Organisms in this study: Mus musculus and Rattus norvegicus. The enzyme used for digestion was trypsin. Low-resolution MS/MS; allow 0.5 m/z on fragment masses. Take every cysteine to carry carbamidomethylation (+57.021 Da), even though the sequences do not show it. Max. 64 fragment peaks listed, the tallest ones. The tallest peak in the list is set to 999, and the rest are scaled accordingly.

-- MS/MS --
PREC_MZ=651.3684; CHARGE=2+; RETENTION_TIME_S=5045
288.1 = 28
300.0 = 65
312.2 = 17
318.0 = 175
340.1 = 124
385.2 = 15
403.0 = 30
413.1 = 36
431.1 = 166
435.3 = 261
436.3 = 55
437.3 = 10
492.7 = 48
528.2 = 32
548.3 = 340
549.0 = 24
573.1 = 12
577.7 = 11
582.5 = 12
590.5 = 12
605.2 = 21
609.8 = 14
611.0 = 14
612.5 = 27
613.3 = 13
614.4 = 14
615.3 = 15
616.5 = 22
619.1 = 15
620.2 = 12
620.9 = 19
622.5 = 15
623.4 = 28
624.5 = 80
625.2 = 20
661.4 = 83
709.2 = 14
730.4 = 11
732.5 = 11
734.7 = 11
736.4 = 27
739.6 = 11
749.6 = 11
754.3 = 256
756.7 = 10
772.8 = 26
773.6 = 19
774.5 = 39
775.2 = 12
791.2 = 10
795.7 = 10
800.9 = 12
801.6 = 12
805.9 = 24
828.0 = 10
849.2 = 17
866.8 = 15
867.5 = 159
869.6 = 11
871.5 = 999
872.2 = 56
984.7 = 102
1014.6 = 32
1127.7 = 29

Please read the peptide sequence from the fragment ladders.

The precursor, m/z 651.3684 with charge state 2+, has neutral mass 1300.722 Da.

y ladder as read from the C-terminus, with water plus a proton (19.018) as the base:
y2 288.1: +269.1 = a gap that could be L/I + R
y3 435.3: +147.2 = F
y4 548.3: +113.0 = L/I
y5 661.4: +113.1 = L/I
y6 774.5: +113.1 = L/I
y7 871.5: +97.0 = P
y8 984.7: +113.2 = L/I
MH+ minus the last y ion: 317.0 = a gap that could be M + W

From the N-terminus, the b series, with one proton (1.007) as its origin:
b2 318.0: +317.0 = a gap that could be M + W
b3 431.1: +113.1 = L/I
b4 528.2: +97.1 = P
b6 754.3: +226.1 = a gap that could be E + P, or L/I + L/I
b7 867.5: +113.2 = L/I
b8 1014.6: +147.1 = F
From the last b ion to the whole peptide (MH+ - H2O): 269.1 = a gap that could be L/I + R

Result: (317.0 Da)LPLLLF(269.1 Da), incomplete where a mass is shown. Leu and Ile weigh the same, so both are written L.

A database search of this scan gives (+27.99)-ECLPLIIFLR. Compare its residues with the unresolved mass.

(+27.99)-EC(+57.02) weighs 317.068, for the gap of 317.0.
LR weighs 269.185, for the gap of 269.1.
Total: 1300.721 Da calculated, 1300.722 Da from the precursor.

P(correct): 0.90
Peak assignments:
mz,ion
288.1,y2
435.3,y3
548.3,y4
661.4,y5
774.5,y6
871.5,y7
984.7,y8
492.7,y8²⁺
318.0,b2
431.1,b3
528.2,b4
754.3,b6
867.5,b7
1014.6,b8
300.0,b2-H2O
413.1,b3-H2O
736.4,b6-H2O
403.0,a3